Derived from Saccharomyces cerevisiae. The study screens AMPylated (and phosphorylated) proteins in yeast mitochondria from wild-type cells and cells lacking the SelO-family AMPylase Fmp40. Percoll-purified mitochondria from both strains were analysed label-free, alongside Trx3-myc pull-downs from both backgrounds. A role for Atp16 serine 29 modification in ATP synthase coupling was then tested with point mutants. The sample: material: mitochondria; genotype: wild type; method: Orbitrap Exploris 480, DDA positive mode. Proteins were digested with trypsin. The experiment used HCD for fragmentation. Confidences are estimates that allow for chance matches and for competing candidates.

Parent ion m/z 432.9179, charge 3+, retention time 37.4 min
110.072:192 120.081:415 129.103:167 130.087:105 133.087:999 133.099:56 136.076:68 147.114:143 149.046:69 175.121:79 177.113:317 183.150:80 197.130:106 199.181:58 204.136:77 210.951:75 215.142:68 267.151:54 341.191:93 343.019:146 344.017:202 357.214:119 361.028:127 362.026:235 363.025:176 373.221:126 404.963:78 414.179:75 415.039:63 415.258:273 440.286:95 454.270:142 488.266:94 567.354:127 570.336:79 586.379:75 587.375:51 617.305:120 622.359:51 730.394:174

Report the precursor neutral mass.
With 1.00728 as the proton mass, (m/z − 1.00728) × 3 = 1295.732 Da.

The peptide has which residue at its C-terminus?
Residue: lysine (K).

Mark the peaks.
y1: 147.114
y2: 204.136
y4: 488.266
y5: 617.305
y6: 730.394
b3: 357.214
b4: 454.270
b5: 567.354
y1-H2O: 129.103
y1-NH3: 130.087
int(EFH): 414.179
imm H: 110.072
imm F: 120.081

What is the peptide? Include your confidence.
KDLPILEFHGK
Confidence: confident

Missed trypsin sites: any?
Cleavage did not occur after K1; the total is 1.

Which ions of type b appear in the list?
b3, b4 and b5.

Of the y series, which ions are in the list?
y1, y2, y4, y5 and y6.

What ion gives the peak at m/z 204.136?
The ion y2 gives the peak at m/z 204.136; it corresponds to the last 2 residues (GK), charge 1+.